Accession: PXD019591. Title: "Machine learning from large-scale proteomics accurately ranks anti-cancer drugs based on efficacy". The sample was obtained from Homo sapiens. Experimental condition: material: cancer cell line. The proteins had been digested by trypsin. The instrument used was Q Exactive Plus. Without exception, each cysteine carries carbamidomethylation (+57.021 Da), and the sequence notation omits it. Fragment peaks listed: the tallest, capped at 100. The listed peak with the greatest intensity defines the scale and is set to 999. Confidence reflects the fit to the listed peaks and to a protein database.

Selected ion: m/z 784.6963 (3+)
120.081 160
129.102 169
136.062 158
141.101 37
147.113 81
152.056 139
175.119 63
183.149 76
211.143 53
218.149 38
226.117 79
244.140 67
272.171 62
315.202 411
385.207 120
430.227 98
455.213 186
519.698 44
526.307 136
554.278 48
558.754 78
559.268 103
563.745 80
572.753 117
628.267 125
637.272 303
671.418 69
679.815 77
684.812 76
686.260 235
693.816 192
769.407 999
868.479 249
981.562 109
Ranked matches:
1. SRGPKS[Phospho]DDDGFEIVPIEDPAK (0.98)
Modifications: phosphorylation on S6 | Molecular formula: C98H155N26O39P | Calculated mass: 2351.0682 Da | Explained intensity: 78% | Bonds covered: 11 of 20 | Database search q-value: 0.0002 | Protein: pre-rRNA 2'-O-ribose RNA methyltransferase FTSJ3 (FTSJ3, Q8IY81) | Observed mass: 2351.067 Da | Order taken from the database: S1-R2, G3-K5, S6-D9, G10-E12, P15-I16
Assignments:
  769.407 y7+
  315.202 y3+
  637.272 b12-H3PO4++
  868.479 y8+
  686.260 b12++
  693.816 b13-H3PO4++
  455.213 internal PIED
  129.102 y1-H2O+
  120.081 imm F
  526.307 b5+
  385.207 y7++
  572.753 b11-H3PO4++
  981.562 y9+
  559.268 y5+
  430.227 y4+
  147.113 y1+
  183.149 internal PI-CO
  244.140 b2+
  211.143 internal PI
  519.698 b9++
  218.149 y2+